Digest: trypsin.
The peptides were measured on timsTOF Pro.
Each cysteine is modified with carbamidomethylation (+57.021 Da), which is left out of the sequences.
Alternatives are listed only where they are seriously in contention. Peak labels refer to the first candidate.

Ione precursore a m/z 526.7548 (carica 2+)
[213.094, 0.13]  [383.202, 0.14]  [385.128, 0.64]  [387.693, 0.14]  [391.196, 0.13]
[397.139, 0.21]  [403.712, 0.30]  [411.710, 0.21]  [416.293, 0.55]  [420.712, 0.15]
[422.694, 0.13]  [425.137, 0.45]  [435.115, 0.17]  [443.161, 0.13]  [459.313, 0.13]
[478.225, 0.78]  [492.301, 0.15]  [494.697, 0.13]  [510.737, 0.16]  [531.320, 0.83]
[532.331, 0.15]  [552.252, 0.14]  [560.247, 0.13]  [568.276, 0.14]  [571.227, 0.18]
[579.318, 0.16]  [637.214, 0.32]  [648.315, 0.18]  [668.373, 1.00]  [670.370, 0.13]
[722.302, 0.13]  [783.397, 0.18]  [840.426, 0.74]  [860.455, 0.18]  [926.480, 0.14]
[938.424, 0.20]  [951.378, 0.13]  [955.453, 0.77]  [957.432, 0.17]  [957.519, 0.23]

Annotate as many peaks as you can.
383.202	y(6)-H2O^2
385.128	b(4)
411.710	y(7)-H2O^2
416.293	y(3)
420.712	y(7)^2
425.137	internal DGDH
478.225	y(8)^2
531.320	y(4)
637.214	b(6)
668.373	y(5)
783.397	y(6)
840.426	y(7)
938.424	y(8)-NH3
955.453	y(8)

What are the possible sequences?
PDGDHDLKR
Estimated confidence: near certain
Alternatives: none found

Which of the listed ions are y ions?
y3, y4, y5, y6, y7 and y8.